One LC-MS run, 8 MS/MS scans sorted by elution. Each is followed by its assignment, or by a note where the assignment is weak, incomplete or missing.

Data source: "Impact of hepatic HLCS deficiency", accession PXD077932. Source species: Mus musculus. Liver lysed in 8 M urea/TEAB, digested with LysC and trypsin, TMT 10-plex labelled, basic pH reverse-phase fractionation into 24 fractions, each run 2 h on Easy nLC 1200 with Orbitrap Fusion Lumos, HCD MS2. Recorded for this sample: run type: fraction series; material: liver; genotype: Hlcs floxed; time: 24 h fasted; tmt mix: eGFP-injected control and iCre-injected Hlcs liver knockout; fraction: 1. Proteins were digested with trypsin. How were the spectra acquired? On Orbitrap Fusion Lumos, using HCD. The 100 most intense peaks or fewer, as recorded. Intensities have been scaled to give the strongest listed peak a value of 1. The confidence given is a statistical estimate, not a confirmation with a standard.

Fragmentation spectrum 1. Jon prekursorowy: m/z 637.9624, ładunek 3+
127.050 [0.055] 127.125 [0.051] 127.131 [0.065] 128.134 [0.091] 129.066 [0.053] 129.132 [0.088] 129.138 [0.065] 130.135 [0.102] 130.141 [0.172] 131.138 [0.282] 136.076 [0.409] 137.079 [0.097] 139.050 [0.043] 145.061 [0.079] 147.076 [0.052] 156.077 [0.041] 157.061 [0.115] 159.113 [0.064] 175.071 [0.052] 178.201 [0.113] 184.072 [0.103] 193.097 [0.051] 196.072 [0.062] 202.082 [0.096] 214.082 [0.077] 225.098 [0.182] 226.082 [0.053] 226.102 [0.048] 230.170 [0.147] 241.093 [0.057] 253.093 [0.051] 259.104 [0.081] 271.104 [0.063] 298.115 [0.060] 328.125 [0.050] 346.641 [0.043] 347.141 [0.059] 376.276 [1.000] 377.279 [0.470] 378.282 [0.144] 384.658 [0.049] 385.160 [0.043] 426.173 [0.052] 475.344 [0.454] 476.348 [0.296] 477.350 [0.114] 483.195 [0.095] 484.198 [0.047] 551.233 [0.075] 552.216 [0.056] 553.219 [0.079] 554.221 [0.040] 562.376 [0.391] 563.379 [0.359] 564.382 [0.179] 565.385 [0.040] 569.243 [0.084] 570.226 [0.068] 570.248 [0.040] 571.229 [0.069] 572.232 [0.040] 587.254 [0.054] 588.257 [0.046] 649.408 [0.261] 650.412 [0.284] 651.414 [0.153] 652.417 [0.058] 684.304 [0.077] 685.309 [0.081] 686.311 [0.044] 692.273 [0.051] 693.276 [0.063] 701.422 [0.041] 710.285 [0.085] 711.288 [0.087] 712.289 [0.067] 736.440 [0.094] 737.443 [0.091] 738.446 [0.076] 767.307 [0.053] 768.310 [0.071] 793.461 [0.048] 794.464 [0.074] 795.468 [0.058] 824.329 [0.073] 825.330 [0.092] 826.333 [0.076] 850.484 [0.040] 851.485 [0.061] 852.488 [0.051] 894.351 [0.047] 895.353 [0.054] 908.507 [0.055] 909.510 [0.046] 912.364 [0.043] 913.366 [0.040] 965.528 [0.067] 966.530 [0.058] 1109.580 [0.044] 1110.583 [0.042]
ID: not identified

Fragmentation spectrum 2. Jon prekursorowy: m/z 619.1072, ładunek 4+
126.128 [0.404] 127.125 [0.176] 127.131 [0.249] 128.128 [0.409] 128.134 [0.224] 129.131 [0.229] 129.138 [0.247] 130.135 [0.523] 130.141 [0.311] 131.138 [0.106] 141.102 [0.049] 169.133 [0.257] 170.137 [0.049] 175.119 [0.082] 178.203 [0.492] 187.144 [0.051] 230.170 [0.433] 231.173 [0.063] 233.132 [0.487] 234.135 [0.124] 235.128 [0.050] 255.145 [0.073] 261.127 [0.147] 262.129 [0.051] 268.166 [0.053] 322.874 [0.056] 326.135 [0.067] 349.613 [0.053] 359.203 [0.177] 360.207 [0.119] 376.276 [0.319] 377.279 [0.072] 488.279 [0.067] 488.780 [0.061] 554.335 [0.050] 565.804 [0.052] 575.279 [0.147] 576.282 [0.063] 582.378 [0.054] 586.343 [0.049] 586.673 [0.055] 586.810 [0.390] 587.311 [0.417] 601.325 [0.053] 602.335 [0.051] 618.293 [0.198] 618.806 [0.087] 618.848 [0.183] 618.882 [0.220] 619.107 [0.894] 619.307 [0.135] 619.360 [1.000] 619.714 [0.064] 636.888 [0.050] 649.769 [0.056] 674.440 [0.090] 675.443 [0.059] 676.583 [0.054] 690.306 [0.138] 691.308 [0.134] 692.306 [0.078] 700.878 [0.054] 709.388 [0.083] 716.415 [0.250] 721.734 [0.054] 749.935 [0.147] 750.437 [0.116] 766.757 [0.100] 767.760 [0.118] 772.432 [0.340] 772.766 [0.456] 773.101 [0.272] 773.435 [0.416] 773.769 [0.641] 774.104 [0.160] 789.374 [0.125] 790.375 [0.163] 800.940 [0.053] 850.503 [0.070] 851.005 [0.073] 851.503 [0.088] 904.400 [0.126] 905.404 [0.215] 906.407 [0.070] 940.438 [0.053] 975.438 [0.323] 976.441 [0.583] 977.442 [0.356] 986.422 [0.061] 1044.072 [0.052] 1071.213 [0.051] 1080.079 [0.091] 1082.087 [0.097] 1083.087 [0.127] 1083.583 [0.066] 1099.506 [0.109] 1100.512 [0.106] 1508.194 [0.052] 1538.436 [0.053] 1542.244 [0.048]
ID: (+229.16)-ESGDK(+229.16)PEAQK(+229.16)PNEK(+229.16) - 80%; else something else - 20%
Assigned peaks: 126.128 (reporter ion), 127.125 (reporter ion), 127.131 (reporter ion), 128.128 (reporter ion), 128.134 (reporter ion), 129.131 (reporter ion), 129.138 (reporter ion), 130.135 (reporter ion), 130.141 (reporter ion), 131.138 (reporter ion), 230.170 (tag ion), 231.173 (tag ion M+1), 376.276 (y1), 377.279 (y1 M+1), 488.279 (b5++), 488.780 (b5++ M+1), 601.325 (b7++), 602.335 (y3-NH3), 619.107 (parent++++), 619.360 (parent++++ M+1), 636.888 (y7++), 700.878 (b9++), 716.415 (y4), 749.935 (y9++), 750.437 (y9++ M+1)

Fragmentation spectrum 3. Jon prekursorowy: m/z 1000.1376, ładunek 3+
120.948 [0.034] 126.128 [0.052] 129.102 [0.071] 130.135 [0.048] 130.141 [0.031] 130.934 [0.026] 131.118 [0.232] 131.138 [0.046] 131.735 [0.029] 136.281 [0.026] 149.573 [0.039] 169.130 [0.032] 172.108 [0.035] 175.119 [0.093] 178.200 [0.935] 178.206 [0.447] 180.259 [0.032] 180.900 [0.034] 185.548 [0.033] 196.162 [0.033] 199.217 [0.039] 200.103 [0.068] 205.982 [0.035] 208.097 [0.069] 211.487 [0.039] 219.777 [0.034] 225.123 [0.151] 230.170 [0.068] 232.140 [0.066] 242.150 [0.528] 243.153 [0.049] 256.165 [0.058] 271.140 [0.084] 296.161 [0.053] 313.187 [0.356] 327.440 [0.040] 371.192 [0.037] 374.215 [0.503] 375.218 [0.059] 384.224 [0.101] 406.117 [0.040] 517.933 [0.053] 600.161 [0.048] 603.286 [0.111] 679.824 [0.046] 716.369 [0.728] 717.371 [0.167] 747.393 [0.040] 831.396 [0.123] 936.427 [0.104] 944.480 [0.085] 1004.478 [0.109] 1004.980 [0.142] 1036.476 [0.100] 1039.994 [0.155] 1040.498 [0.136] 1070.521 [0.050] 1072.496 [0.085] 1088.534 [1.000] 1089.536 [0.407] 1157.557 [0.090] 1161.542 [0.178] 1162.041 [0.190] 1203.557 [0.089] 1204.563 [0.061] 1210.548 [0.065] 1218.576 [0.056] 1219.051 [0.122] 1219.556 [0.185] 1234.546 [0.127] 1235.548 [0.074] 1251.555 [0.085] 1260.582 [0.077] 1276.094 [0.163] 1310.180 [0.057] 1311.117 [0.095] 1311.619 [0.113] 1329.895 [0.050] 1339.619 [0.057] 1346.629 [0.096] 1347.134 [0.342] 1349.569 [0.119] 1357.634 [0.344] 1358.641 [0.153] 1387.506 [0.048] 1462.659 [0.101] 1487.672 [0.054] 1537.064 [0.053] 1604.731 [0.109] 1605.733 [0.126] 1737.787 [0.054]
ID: unidentified

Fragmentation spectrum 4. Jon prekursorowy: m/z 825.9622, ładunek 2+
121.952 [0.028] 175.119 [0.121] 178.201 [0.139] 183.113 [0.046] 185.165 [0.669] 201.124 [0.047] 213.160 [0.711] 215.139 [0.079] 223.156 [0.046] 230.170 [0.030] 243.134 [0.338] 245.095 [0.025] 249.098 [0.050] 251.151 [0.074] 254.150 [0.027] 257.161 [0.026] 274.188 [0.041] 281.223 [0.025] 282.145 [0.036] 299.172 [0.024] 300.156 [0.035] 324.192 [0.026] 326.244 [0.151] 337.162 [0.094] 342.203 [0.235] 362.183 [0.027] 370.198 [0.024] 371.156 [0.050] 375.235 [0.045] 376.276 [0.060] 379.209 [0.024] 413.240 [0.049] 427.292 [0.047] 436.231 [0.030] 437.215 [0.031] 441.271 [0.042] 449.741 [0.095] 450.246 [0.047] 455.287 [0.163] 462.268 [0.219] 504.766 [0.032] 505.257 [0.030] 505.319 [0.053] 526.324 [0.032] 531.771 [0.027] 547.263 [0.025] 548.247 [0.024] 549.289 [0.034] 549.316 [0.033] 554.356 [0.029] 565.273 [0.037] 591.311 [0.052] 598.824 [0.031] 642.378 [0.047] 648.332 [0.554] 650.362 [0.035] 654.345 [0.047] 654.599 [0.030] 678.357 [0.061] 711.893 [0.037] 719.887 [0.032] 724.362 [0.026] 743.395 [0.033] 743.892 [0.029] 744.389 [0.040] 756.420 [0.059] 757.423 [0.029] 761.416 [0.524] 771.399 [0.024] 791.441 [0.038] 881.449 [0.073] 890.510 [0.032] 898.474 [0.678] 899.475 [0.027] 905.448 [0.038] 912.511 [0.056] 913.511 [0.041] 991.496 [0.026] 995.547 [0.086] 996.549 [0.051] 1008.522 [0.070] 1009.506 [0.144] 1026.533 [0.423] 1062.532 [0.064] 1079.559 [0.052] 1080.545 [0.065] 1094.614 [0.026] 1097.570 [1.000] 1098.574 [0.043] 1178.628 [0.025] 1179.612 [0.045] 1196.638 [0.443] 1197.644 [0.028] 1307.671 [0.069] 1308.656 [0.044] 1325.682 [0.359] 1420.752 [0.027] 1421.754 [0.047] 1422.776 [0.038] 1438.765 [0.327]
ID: unknown

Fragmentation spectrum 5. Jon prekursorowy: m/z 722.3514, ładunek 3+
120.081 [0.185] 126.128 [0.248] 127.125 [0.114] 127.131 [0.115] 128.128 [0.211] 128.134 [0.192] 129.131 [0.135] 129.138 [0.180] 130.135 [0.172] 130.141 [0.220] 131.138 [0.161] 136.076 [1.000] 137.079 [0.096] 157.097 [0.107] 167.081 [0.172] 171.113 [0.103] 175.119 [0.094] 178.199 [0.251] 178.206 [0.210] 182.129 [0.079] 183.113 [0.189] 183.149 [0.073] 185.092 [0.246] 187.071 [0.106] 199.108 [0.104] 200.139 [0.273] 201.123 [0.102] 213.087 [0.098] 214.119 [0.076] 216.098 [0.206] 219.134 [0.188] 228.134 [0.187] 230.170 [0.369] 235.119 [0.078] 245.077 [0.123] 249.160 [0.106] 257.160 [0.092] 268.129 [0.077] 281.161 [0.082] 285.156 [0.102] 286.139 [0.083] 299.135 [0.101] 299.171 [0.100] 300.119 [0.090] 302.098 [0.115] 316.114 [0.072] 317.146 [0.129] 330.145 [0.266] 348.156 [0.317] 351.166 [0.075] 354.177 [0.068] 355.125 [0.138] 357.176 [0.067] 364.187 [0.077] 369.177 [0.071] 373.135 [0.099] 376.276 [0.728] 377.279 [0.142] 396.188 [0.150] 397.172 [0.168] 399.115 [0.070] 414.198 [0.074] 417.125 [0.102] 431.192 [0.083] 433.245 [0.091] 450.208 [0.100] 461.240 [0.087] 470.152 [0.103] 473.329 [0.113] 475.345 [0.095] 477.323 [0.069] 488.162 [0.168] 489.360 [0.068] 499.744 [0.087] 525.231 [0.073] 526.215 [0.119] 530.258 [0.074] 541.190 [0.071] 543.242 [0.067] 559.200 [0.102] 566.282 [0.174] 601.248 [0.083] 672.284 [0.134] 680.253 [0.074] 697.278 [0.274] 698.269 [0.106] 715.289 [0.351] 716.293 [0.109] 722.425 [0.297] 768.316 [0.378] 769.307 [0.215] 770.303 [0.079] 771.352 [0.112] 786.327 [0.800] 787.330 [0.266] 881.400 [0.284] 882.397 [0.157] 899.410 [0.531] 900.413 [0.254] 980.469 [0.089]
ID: none found

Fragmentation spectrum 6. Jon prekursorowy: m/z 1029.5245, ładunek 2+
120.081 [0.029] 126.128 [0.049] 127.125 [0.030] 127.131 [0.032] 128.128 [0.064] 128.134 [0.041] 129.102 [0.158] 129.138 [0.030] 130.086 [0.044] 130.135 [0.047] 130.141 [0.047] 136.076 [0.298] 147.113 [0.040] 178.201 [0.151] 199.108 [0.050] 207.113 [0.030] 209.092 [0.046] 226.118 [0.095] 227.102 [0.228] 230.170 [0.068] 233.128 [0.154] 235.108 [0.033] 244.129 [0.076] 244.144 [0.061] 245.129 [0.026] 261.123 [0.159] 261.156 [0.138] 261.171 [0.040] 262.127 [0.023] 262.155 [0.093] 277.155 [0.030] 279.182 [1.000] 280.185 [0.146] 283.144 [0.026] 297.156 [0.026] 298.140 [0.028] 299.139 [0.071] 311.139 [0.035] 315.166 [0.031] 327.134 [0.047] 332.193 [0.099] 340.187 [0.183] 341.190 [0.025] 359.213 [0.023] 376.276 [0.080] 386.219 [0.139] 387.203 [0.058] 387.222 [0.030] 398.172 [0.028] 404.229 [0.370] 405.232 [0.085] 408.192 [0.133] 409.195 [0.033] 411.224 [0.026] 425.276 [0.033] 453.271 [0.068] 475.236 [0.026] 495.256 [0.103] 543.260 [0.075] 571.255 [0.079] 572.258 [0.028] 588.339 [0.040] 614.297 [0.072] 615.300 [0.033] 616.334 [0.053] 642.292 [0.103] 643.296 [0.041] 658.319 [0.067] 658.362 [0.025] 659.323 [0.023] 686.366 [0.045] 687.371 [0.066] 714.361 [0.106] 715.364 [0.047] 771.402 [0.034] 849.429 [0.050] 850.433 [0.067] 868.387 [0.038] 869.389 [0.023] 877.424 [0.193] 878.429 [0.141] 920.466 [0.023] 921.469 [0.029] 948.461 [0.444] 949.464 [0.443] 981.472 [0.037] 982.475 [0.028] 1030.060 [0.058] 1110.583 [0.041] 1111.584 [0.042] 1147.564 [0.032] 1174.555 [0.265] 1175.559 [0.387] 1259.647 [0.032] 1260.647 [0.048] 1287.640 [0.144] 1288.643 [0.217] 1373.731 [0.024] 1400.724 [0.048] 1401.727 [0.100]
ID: no reliable match

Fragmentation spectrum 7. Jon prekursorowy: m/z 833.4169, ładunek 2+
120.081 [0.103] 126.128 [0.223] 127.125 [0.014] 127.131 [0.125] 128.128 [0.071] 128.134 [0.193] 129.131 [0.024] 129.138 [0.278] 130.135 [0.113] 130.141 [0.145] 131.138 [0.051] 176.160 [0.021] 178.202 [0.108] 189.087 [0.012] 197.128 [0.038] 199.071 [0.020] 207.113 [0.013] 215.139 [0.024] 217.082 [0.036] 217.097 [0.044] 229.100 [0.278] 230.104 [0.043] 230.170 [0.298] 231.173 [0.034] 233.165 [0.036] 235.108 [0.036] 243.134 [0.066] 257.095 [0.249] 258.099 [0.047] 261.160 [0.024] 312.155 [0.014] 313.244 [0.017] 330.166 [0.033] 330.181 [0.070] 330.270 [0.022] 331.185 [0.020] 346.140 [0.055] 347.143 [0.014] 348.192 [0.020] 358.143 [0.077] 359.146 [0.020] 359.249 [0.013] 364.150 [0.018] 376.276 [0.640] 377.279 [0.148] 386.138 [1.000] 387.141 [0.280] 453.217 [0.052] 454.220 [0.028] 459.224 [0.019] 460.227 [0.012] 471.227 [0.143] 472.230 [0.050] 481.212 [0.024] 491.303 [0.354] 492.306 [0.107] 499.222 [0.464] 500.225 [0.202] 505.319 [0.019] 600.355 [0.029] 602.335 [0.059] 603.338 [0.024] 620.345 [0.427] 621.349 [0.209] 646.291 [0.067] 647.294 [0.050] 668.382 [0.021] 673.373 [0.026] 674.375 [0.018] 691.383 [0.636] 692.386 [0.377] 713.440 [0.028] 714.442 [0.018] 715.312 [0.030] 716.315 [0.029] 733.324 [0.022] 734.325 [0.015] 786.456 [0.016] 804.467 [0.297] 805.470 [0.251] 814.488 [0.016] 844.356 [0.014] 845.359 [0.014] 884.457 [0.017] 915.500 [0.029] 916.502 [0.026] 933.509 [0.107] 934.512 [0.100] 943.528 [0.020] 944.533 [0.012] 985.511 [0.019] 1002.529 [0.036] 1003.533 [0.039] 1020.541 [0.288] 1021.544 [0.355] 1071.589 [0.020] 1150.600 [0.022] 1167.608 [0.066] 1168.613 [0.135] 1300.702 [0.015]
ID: unassigned
Part of the spectrum fits: (+229.16)-IQEITEQLDITTSEYEK(+229.16)/3 at m/z 833.45, with 376.276 (y1), 505.319 (y2), 600.355 (b3), 668.382 (y3), 713.440 (b4), 814.488 (b5), 884.457 (y5), 943.528 (b6), 1071.589 (b7)

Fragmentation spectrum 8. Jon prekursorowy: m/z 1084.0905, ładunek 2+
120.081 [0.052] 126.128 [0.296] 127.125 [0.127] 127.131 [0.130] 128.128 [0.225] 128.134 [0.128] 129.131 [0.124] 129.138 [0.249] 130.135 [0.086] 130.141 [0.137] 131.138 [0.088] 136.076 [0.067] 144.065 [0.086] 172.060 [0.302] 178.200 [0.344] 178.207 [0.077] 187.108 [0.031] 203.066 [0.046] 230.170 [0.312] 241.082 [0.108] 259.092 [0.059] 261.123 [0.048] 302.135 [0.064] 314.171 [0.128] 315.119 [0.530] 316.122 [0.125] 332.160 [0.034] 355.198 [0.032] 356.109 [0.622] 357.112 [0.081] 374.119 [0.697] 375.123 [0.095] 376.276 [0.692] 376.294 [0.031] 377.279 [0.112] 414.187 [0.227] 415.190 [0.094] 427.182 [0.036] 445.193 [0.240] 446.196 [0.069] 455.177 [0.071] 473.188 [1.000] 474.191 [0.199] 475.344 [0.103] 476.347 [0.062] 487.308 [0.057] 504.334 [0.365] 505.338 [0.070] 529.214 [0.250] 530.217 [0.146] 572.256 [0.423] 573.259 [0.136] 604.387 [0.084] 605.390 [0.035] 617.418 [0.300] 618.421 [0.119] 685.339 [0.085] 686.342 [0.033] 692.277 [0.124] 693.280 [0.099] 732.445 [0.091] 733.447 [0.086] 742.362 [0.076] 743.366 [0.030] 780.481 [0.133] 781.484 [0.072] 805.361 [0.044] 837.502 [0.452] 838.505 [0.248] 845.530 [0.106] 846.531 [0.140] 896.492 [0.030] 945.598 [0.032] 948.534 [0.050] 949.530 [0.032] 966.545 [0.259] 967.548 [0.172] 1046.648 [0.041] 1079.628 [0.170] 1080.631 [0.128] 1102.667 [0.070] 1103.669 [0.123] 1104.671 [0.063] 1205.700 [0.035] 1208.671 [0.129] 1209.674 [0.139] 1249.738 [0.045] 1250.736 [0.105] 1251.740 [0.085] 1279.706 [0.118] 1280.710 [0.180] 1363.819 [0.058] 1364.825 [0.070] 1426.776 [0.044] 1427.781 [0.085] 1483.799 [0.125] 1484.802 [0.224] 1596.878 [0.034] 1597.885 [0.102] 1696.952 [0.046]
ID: unknown